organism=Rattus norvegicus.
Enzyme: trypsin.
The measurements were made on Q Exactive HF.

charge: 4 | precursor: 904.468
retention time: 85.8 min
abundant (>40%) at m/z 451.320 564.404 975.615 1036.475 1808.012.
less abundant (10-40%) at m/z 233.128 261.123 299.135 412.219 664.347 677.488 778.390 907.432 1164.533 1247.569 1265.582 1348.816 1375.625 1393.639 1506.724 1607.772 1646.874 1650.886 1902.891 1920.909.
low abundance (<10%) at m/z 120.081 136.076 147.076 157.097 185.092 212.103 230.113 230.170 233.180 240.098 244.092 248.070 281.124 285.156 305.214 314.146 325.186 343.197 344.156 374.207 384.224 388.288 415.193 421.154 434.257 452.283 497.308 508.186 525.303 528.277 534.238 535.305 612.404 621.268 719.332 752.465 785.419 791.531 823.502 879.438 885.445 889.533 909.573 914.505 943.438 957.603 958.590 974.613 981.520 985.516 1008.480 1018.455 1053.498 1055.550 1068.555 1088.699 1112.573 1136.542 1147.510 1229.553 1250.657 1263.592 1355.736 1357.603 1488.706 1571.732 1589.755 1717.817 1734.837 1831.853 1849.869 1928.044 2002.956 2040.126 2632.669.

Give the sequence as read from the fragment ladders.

Neutral precursor mass: 3613.843 Da, from m/z 904.468 at charge 4+.

From the C-terminus, the y series, with water plus one proton (19.018) as its origin:
y1 451.320: +432.302 = K(+304.21)
y2 564.404: +113.084 = L/I
y3 677.488: +113.084 = L/I
y4 791.531: +114.043 = N
y6 975.615: +184.084 = a gap that could be P + S
y7 1088.699: +113.084 = L/I
y9 1348.816: +260.117 = a gap that could be L/I + M(+15.99), or P + Y
MH+ minus the last y ion: 2266.03 = a gap of unknown composition

b series, N-terminal residue first, counted from a proton (1.007):
b1 434.257: +433.250 = E with the terminal +304.21
b2 535.305: +101.048 = T
b3 664.347: +129.042 = E
b4 778.390: +114.043 = N
b5 907.432: +129.042 = E
b6 1036.475: +129.043 = E
b7 1164.533: +128.058 = Q
b8 1265.582: +101.049 = T
b9 1393.639: +128.057 = Q
b10 1506.724: +113.085 = L/I
b11 1607.772: +101.048 = T
b13 1849.869: +242.097 = a gap that could be N + Q
b14 1920.909: +71.040 = A

Across the two ladders, b 1920.909 to the complement of y 1348.816: 346.13 = a gap of unknown composition

What the steps support is [TMTpro]-ETENEEQTQLT<gap 242.097>A<gap 346.13><gap 260.117>L<gap 184.084>NLLK[TMTpro]; they leave the rest open. I and L are not distinguished.

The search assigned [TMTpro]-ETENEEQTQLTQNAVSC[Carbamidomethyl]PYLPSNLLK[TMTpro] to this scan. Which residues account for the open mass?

The gap of 242.097 is QN, calculated 242.102.
The gap of 346.13 is VSC[Carbamidomethyl], calculated 346.131.
The gap of 260.117 is PY, calculated 260.116.
The gap of 184.084 is PS, calculated 184.085.
The peptide's calculated mass is 3613.843 Da.

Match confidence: 99%
Matched peaks: 136.076 imm Y, 157.097 int(PS-28), 185.092 int(PS), 212.103 int(QT-18), 230.113 int(QT), 233.128 int(PY-28), 244.092 int(EN), 248.070 int(SC[Carbamidomethyl]), 261.123 int(PY), 281.124 int(PSN-18), 285.156 int(NAV), 299.135 int(PSN), 305.214 intact tag, 314.146 int(QNA), 325.186 int(TQL-18), 343.197 int(TQL), 344.156 int(TQN), 374.207 int(PYL), 412.219 int(LPSN), 415.193 int(TQNA), 421.154 int(C[Carbamidomethyl]PY), 434.257 b1, 451.320 y1, 508.186 int(SC[Carbamidomethyl]PY), 525.303 int(PSNLL), 534.238 int(C[Carbamidomethyl]PYL), 535.305 b2, 564.404 y2, 664.347 b3, 677.488 y3, 778.390 b4, 791.531 y4, 879.438 a5, 907.432 b5, 957.603 y6-18, 958.590 y6-17, 975.615 y6, 1008.480 a6, 1018.455 b6-18, 1036.475 b6, 1088.699 y7, 1136.542 a7, 1147.510 b7-17, 1164.533 b7, 1247.569 b8-18, 1265.582 b8, 1348.816 y9, 1375.625 b9-18, 1393.639 b9, 1488.706 b10-18, 1506.724 b10, 1589.755 b11-18, 1607.772 b11, 1717.817 b12-18, 1831.853 b13-18, 1849.869 b13, 1902.891 b14-18, 1920.909 b14, 2002.956 b15-17